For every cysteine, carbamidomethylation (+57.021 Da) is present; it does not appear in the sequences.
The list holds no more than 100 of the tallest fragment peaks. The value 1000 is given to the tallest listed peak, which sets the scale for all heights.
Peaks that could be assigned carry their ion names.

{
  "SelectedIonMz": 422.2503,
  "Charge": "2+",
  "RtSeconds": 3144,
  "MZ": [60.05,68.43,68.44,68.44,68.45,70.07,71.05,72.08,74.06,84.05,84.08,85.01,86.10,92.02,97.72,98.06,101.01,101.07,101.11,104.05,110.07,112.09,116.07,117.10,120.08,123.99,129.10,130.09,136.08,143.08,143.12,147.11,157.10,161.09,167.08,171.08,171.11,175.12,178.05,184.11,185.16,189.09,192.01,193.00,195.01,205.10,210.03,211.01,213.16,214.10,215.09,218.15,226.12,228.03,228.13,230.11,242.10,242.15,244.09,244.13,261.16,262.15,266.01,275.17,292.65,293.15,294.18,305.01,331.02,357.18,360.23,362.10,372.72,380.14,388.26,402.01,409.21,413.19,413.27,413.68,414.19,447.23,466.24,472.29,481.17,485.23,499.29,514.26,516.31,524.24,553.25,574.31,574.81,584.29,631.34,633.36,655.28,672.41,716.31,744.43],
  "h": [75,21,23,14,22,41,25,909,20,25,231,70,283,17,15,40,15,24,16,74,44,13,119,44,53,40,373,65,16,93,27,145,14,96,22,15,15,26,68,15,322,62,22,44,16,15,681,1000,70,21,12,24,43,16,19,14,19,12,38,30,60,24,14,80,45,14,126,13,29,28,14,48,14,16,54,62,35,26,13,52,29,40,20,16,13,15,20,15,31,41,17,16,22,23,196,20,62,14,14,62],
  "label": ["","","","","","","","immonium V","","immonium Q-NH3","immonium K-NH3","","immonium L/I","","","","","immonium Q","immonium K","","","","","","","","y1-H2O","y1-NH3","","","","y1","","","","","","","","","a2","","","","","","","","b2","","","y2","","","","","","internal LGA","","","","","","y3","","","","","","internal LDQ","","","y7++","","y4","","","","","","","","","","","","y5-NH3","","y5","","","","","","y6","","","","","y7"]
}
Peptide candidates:
1. VLDQLGAK	high, 99%
Molecular formula: C37H66N10O12; Precursor error: -0.1 ppm; Explained intensity: 41%; Bonds covered: 7 of 7; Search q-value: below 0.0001; Order taken from the database: none

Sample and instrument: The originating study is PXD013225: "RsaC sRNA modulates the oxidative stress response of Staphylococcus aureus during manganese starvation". Source organism: Staphylococcus aureus. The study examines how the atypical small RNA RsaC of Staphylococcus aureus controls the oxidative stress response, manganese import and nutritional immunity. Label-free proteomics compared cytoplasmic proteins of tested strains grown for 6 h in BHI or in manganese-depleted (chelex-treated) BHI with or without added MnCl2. Recorded for this sample: material: cytoplasmic proteins; method: label-free nanoLC-MS/MS. Digestion was done with trypsin.